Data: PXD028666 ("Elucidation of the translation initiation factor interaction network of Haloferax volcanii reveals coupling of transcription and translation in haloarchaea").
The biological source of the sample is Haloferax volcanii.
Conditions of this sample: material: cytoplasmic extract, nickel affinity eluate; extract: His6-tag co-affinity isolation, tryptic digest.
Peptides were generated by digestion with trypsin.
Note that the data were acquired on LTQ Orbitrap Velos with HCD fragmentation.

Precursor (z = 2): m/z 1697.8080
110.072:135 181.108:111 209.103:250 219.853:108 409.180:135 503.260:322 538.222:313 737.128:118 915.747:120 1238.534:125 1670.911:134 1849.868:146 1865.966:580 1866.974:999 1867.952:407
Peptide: HAEAELEDYLGDADPGPIQALANATTLDEAQR
Chance of being right: 60%
Competing matches: something unlisted [40%]
Neutral mass: 3393.601 Da
Matched peaks: 110.072 is immonium H, 181.108 is a2, 209.103 is b2, 409.180 is b4, 503.260 is y4, 538.222 is b5, 1865.966 is y18, 1866.974 is y18 isotope